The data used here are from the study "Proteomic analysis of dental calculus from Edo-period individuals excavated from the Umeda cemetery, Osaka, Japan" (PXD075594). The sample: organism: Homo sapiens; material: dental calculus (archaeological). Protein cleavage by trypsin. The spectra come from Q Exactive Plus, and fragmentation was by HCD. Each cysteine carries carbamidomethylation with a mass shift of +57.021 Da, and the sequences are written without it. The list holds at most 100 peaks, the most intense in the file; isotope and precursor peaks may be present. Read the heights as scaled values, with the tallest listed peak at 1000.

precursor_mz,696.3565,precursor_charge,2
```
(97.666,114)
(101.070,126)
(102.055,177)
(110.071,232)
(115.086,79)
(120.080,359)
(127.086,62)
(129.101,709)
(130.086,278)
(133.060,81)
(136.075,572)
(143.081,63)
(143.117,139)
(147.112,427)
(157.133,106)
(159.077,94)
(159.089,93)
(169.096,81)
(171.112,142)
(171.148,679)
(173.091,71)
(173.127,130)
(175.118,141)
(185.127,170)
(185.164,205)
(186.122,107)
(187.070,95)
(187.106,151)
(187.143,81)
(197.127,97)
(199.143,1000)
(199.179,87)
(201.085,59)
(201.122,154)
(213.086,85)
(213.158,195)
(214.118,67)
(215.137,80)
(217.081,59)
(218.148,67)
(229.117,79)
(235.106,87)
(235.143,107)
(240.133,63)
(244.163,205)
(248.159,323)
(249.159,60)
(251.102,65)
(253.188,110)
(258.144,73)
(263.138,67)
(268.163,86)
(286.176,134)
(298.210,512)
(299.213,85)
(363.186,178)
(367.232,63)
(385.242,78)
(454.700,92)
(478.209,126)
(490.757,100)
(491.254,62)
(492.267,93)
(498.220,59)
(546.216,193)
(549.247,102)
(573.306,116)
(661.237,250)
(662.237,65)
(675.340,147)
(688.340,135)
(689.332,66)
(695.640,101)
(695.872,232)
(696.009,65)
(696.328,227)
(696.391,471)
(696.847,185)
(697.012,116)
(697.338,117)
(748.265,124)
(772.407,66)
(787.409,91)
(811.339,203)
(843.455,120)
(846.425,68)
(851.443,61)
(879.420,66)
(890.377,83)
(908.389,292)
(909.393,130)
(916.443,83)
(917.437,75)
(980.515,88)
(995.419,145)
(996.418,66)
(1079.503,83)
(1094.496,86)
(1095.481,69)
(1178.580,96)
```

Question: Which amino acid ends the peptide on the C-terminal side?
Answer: K (lysine).

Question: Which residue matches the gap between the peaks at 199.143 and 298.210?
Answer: That is a gap of 99.067, so it matches valine (V) (residue mass 99.068).

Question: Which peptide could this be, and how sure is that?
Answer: VVVVSPDFADN(+0.98)TK (prob. 99%)

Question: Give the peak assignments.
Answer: immonium F = 120.080, y1-H2O = 129.101, y1-NH3 = 130.086, y1 = 147.112, a2 = 171.148, b2 = 199.143, y2 = 248.159, y2 isotope = 249.159, internal VVS-H2O = 268.163, internal VVS = 286.176, b3 = 298.210, b3 isotope = 299.213, y3 = 363.186, internal VVVS = 385.242, y8²⁺ = 454.700, y4 = 478.209, y9²⁺ = 498.220, internal PDFAD = 546.216, y5 = 549.247, internal PDFADN(+0.98) = 661.237, internal PDFADN(+0.98) isotope = 662.237, y7 = 811.339, b8 = 843.455, y8-H2O = 890.377, y8 = 908.389, y8 isotope = 909.393, y9 = 995.419, y9 isotope = 996.418, y10 = 1094.496

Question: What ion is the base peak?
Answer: What appears at m/z 199.143 is b2, namely the first 2 residues (VV), charge 1+.

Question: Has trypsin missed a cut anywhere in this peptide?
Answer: None present.